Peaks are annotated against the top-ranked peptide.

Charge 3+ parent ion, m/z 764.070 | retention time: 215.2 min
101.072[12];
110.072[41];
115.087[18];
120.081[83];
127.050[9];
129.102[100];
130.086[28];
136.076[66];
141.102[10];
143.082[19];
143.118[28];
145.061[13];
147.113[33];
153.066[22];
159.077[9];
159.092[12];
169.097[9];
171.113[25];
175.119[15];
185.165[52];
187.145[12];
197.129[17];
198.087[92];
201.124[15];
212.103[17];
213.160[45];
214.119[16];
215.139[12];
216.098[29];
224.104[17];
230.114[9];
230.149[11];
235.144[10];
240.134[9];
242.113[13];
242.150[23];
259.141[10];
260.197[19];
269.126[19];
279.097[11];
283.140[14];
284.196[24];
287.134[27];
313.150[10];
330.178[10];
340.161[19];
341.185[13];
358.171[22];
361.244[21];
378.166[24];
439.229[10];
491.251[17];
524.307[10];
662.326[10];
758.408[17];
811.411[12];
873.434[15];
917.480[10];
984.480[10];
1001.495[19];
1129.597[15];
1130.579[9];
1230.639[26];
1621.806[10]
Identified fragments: 147.113 is y1 +K, 260.197 is y2 +L, 361.244 is y3 +T, 524.307 is y4 +Y, 758.408 is y6 +SF, 873.434 is y7 +D, 1001.495 is y8 +Q, 1129.597 is y9 +K, 1230.639 is y10 +T, 1621.806 is y13 +YDI, 811.411 is y13^2, 917.480 is y15^2 +IV, 145.061 is b2 +GS, 216.098 is b3 +A, 287.134 is b4 +A, 358.171 is b5 +A, 129.102 is y1-H2O, 130.086 is y1-NH3, 127.050 is b2-H2O, 198.087 is b3-H2O, 269.126 is b4-H2O, 340.161 is b5-H2O, 439.229 is b6-H2O, 259.141 is a4, 330.178 is a5, 115.087 is int. AA-CO, 143.082 is int. AA, 143.118 is int. AV-CO, 159.077 is int. SA, 171.113 is int. AV, 185.165 is int. VI-CO, 187.145 is int. IT-CO, 197.129 is int. IT-H2O, 212.103 is int. SAA-H2O, 213.160 is int. VI, 214.119 is int. AAA, 215.139 is int. IT, 230.114 is int. SAA, 230.149 is int. TK, 242.150 is int. AAV, 279.097 is int. YD, 284.196 is int. AVI, 378.166 is int. VYD, 491.251 is int. IVYD, 101.072 is immonium Q, 120.081 is immonium F, 136.076 is immonium Y
Putative IDs:
1) GSAAAVIVYDITKQDSFYTLK, confident, 99%
Modifications: none
Formula: C105H164N24O33
Monoisotopic mass: 2289.1893 Da
Explained intensity: 83%
Bonds covered: 15 of 20
Observed mass: 2289.188 Da
Stretches of unproven order: G1-S2, I7-V8, Y9-I11, S16-F17

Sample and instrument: Sampled organism(s): Homo sapiens. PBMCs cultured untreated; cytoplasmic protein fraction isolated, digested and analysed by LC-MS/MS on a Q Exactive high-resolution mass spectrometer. The sample: material: peripheral blood mononuclear cells; treatment: untreated control; extract: cytoplasmic proteins; method: LC-MS/MS, Q Exactive. Digestion enzyme: trypsin. These are HCD spectra.